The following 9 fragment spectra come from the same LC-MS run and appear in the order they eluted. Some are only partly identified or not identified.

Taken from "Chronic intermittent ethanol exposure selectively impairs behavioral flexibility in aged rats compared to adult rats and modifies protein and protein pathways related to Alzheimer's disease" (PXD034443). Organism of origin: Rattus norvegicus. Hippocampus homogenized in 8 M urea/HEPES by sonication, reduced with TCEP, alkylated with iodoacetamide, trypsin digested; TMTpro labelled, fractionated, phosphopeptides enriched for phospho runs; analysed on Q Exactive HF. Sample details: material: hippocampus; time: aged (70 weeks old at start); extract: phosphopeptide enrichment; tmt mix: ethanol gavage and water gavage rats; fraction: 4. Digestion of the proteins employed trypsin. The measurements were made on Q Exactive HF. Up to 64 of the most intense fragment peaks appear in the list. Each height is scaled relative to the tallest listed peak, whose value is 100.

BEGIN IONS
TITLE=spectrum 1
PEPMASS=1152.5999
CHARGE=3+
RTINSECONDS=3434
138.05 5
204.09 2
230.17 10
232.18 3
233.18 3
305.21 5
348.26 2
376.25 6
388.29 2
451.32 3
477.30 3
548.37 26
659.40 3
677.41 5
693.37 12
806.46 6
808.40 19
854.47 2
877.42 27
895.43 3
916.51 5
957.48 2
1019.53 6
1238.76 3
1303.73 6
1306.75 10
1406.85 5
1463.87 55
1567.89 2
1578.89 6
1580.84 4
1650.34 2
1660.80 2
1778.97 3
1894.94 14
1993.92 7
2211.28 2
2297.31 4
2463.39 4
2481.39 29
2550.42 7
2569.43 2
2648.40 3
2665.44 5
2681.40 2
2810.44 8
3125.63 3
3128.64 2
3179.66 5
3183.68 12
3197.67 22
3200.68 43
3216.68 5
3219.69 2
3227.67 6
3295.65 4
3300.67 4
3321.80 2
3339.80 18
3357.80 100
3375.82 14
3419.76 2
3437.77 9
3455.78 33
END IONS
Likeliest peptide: [TMTpro]-ATTDNSPS[Phospho]SK[TMTpro]AEDGPAK[TMTpro]EEPK[TMTpro], weak or [TMTpro]-ATTDNSPSS[Phospho]K[TMTpro]AEDGPAK[TMTpro]EEPK[TMTpro], very weak or [TMTpro]-ATTDNS[Phospho]PSSK[TMTpro]AEDGPAK[TMTpro]EEPK[TMTpro], very weak
Too few site-determining ions to place the modification firmly.
Ions assigned for the first candidate: tag ion (305.21), a1 (348.26), b1 (376.25), y1 (451.32), b2 (477.30), y2 (548.37), y3-H2O (659.40), y3 (677.41), b4 (693.37), y4 (806.46), y10^2+ (854.47), b6-NH3 (877.42), y5 (1238.76), y7 (1406.85), y8 (1463.87), y9 (1578.89), b10-NH3 (1660.80), y11 (1778.97), y12 (2211.28), y17-H3PO4 (2665.44), b18-H3PO4 (2681.40), b19-H3PO4 (2810.44), precursor (3455.78)

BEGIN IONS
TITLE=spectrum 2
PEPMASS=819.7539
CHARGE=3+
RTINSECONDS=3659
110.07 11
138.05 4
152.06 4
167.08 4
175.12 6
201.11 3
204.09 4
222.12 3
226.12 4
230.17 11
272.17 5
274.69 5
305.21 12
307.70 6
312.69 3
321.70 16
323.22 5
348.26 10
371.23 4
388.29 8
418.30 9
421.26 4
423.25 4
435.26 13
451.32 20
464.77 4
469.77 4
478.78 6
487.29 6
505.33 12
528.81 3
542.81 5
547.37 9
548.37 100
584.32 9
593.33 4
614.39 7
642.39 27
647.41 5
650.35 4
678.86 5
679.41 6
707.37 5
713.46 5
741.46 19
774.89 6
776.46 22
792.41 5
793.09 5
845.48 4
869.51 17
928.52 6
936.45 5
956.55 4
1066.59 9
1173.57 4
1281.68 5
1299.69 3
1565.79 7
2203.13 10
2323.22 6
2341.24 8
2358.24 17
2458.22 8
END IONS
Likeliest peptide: [TMTpro]-LSHVQSQTNGGTS[Phospho]PMPK[TMTpro], very strong
Ions assigned: imm. H (110.07), y2^2+ (274.69), tag ion (305.21), b3-H2O^2+ (312.69), b3^2+ (321.70), b4^2+ (371.23), b1 (418.30), y5-H3PO4^2+ (423.25), b5^2+ (435.26), y1 (451.32), b6-H2O^2+ (469.77), b6^2+ (478.78), b2 (505.33), b7^2+ (542.81), y2 (548.37), b8-H2O^2+ (584.32), b8^2+ (593.33), a3 (614.39), b3 (642.39), b9^2+ (650.35), b10^2+ (678.86), y3 (679.41), b11^2+ (707.37), a4 (713.46), b4 (741.46), y4 (776.46), b13-H3PO4^2+ (792.41), y5-H3PO4 (845.48), b5 (869.51), b6 (956.55), b7-H2O (1066.59), b9-H2O (1281.68), b9 (1299.69)

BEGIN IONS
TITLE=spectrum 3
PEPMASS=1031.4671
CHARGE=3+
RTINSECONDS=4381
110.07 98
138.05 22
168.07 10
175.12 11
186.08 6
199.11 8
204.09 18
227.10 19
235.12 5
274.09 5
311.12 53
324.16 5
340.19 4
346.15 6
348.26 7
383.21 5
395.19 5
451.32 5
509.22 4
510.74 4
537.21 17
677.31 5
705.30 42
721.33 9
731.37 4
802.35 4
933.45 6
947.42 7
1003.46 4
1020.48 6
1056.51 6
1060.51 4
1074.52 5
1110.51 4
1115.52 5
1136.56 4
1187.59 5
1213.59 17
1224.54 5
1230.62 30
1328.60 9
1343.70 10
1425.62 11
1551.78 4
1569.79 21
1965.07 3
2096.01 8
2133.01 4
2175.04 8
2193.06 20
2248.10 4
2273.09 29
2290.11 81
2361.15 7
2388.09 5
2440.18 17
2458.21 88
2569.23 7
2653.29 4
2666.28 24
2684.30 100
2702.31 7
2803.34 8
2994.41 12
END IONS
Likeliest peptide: [Acetyl]-MHPEPAPPPNNSNPELPLSGGSSTS[Phospho]GSRR, very weak or [Acetyl]-MHPEPAPPPNNSNPELPLSGGSS[Phospho]TSGSRR, very weak or [Acetyl]-MHPEPAPPPNNSNPELPLSGGSSTSGS[Phospho]RR, very weak or [Acetyl]-MHPEPAPPPNNSNPELPLSGGS[Phospho]STSGSRR, very weak
Too few site-determining ions to place the modification firmly.
Ions assigned for the first candidate: imm. H (110.07), y1 (175.12), internal PE-CO (199.11), internal PE (227.10), internal HP (235.12), b2 (311.12), internal PEP (324.16), internal PEL (340.19), internal PEPA (395.19), a4 (509.22), y11-H3PO4^2+ (510.74), b4 (537.21), a6 (677.31), b6 (705.30), b7 (802.35), y10-H3PO4 (933.45), y11-H3PO4 (1020.48), b10 (1110.51), b11 (1224.54), y13-H3PO4 (1230.62), y13 (1328.60), y14-H3PO4 (1343.70), b13 (1425.62), y16-H3PO4 (1569.79), y21-H3PO4 (2096.01), y22-H3PO4 (2193.06), y23-H3PO4 (2290.11), y24-H3PO4 (2361.15), y23 (2388.09), y25-H3PO4 (2458.21), y27-H3PO4 (2684.30)

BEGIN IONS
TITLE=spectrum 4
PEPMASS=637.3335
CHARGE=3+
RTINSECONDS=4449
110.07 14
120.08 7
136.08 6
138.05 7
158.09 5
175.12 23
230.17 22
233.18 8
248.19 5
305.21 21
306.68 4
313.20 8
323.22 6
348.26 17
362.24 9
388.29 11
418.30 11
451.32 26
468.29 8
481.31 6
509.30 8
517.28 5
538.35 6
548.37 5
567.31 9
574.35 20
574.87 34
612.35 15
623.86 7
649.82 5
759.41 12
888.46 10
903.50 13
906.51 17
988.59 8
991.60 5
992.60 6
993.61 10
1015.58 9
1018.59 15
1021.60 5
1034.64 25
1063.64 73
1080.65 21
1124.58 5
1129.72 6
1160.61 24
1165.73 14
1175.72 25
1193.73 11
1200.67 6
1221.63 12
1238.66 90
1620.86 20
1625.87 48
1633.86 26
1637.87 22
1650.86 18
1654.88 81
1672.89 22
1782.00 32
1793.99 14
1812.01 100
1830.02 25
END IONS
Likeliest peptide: [TMTpro]-LSS[Phospho]PPREFPPATAR, moderate or [TMTpro]-LS[Phospho]SPPREFPPATAR, very weak
Too few site-determining ions to place the modification firmly.
Ions assigned for the first candidate: imm. F (120.08), y1-NH3 (158.09), y1 (175.12), tag ion (305.21), y6^2+ (306.68), b1 (418.30), b3-H3PO4 (574.35), y6 (612.35), b8^2+ (649.82), y7 (759.41), y8 (888.46), y10-NH3 (1124.58), b8-H3PO4 (1200.67), y11-NH3 (1221.63), y11 (1238.66)

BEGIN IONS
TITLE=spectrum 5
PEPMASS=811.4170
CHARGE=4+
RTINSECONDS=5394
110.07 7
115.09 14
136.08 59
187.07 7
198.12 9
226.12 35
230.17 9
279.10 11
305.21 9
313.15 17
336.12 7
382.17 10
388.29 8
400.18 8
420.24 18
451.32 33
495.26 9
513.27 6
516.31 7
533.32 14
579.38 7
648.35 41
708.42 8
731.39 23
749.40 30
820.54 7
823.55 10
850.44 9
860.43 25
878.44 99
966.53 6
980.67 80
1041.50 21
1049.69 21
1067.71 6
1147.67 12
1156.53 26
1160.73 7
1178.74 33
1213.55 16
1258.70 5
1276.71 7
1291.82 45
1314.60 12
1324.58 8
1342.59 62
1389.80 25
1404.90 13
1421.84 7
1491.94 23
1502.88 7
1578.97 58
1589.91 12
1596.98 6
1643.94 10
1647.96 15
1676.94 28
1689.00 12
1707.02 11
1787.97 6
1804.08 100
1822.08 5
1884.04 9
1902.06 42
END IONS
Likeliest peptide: [TMTpro]-DIDTEYNGEPQSSILES[Phospho]PK[TMTpro]K[TMTpro], strong
Ions assigned: imm. Y (136.08), internal GE (187.07), internal PQ-CO (198.12), internal PQ (226.12), tag ion (305.21), internal PQS (313.15), internal PQSS (400.18), b1 (420.24), y1 (451.32), internal PQSSI (513.27), b2 (533.32), b3 (648.35), b4-H2O (731.39), b4 (749.40), a5 (850.44), b5-H2O (860.43), b5 (878.44), y3 (980.67), b6 (1041.50), y4-H3PO4 (1049.69), y4 (1147.67), y5-H3PO4 (1178.74), y5-H2O (1258.70), y5 (1276.71), y6-H3PO4 (1291.82), b9-NH3 (1324.58), y6 (1389.80), y7-H3PO4 (1404.90), y8-H3PO4 (1491.94), y7 (1502.88), y9-H3PO4 (1578.97), y8 (1589.91), y9 (1676.94), y10-H3PO4 (1707.02), y10-NH3 (1787.97), y11-H3PO4 (1804.08), y11-H2O (1884.04), y11 (1902.06)

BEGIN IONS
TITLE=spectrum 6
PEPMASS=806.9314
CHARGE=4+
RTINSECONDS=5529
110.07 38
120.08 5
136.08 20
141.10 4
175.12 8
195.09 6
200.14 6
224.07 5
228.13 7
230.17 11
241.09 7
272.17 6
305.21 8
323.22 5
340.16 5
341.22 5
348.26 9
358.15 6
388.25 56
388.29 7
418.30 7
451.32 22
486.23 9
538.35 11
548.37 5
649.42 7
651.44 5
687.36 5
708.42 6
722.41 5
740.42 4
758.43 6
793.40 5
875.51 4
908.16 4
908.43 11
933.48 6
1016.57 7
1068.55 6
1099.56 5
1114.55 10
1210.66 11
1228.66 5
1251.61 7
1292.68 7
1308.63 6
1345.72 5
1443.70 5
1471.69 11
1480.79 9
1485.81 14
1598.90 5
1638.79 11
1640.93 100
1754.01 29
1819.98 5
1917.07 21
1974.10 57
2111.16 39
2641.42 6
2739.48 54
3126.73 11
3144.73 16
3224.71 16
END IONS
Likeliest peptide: [TMTpro]-T[Phospho]PPASLYHGYLPENGVLRPEPTK[TMTpro], strong
Ions assigned: imm. H (110.07), imm. Y (136.08), internal HG (195.09), tag ion (305.21), internal YHG (358.15), y1 (451.32), b1 (486.23), y3 (649.42), b10-H3PO4^2+ (687.36), b5-H3PO4 (740.42), y5 (875.51), b6-H2O (933.48), b7-H3PO4 (1016.57), b7 (1114.55), b9-H3PO4 (1210.66), y19-H2O^2+ (1228.66), b8 (1251.61), b9 (1308.63), a10 (1443.70), b10 (1471.69), y12 (1640.93), y13 (1754.01), y14 (1917.07), y15 (1974.10), y16 (2111.16), y22 (2739.48), precursor (3224.71)

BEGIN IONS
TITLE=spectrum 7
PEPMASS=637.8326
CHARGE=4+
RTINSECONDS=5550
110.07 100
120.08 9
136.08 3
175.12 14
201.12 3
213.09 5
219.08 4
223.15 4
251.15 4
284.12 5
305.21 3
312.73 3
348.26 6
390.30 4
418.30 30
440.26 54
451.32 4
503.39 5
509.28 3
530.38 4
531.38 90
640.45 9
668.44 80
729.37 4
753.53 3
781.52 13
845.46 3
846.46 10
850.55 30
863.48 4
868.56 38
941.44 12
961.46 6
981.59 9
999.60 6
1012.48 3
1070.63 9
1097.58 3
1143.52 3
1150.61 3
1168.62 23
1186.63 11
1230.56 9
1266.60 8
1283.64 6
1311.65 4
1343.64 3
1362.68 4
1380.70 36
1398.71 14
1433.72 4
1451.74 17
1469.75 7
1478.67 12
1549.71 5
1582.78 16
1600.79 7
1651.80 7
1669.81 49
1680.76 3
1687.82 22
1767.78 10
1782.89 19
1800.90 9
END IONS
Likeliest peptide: [TMTpro]-LIHLSMAPDASFPTRS[Phospho]PPAR, strong
Ions assigned: imm. H (110.07), imm. F (120.08), y1 (175.12), internal LS (201.12), internal PD (213.09), internal SM (219.08), internal IH-CO (223.15), internal IH (251.15), internal APD (284.12), tag ion (305.21), a1 (390.30), b1 (418.30), y4 (440.26), a2 (503.39), y5-H3PO4 (509.28), b2 (531.38), a3 (640.45), b3 (668.44), a4 (753.53), b4 (781.52), b5-H2O (850.55), y8-H3PO4 (863.48), b5 (868.56), y8 (961.46), b6-H2O (981.59), b6 (999.60), b7 (1070.63), y10-H3PO4 (1097.58), y11-H3PO4 (1168.62), y11 (1266.60), y12-H3PO4 (1283.64), y13-H3PO4 (1380.70), y14-H3PO4 (1451.74), y13 (1478.67), y14 (1549.71), y15-H3PO4 (1582.78), y16-H3PO4 (1669.81), y15 (1680.76), y16 (1767.78), y17-H3PO4 (1782.89)

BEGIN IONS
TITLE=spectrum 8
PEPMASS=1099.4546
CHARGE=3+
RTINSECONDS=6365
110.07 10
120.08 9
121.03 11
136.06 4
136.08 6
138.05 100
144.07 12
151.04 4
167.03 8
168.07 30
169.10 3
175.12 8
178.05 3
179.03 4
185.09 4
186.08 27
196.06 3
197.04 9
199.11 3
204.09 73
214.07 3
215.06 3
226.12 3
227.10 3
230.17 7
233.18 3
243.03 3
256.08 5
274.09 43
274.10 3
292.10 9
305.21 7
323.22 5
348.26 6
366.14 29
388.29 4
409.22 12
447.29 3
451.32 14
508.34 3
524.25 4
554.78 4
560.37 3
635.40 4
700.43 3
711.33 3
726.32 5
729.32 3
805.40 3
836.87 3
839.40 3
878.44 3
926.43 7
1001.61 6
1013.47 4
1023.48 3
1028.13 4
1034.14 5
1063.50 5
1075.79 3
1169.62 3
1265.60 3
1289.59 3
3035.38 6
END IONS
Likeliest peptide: [TMTpro]-S[Phospho]EQSSM[Oxidation]SIEFGQES[Phospho]PEHSLAMDFSR, moderate or [TMTpro]-SEQSS[Phospho]M[Oxidation]SIEFGQES[Phospho]PEHSLAMDFSR, very weak or [TMTpro]-SEQS[Phospho]SM[Oxidation]SIEFGQES[Phospho]PEHSLAMDFSR, very weak or [TMTpro]-SEQSSM[Oxidation]S[Phospho]IEFGQES[Phospho]PEHSLAMDFSR, very weak
Too few site-determining ions to place the modification firmly.
Ions assigned for the first candidate: imm. H (110.07), imm. F (120.08), y1 (175.12), tag ion (305.21), y3 (409.22), y4 (524.25), y6 (726.32), b3 (729.32), b5-H3PO4 (805.40), y15-H3PO4^2+ (836.87), y7 (839.40), y8 (926.43), y9 (1063.50), y11 (1289.59)

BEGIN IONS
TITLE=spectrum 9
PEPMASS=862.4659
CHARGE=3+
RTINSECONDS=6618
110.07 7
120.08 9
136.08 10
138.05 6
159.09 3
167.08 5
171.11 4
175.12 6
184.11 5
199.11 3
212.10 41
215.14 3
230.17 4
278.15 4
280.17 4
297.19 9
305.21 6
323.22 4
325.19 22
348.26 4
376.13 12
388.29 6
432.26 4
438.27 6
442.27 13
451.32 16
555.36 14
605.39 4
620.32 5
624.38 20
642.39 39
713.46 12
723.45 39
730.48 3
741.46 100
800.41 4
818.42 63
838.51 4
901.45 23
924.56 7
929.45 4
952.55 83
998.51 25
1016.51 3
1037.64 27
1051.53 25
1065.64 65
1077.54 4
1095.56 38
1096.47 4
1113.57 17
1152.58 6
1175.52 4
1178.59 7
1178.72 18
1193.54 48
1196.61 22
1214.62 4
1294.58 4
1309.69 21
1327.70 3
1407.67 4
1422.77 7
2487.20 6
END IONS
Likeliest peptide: [TMTpro]-HLSVPNIIITPPT[Phospho]PTGMGLSR, very strong
Ions assigned: imm. H (110.07), internal GL (171.11), y1 (175.12), internal PN-CO (184.11), internal TP (199.11), internal PN (212.10), internal IT (215.14), tag ion (305.21), internal PNI (325.19), internal PPT[Phospho] (376.13), y4 (432.26), internal PNII (438.27), b1 (442.27), b2 (555.36), y6 (620.32), b3-H2O (624.38), b3 (642.39), a4 (713.46), b4-H2O (723.45), b4 (741.46), y8-H2O (800.41), y8 (818.42), b5 (838.51), y9-H3PO4 (901.45), a6 (924.56), b6 (952.55), y10-H3PO4 (998.51), a7 (1037.64), b7 (1065.64), y11-H3PO4 (1095.56), y11-H2O (1175.52), b8 (1178.72), y11 (1193.54), y12-H3PO4 (1196.61), y12 (1294.58), y13-H3PO4 (1309.69), y13 (1407.67), y14-H3PO4 (1422.77)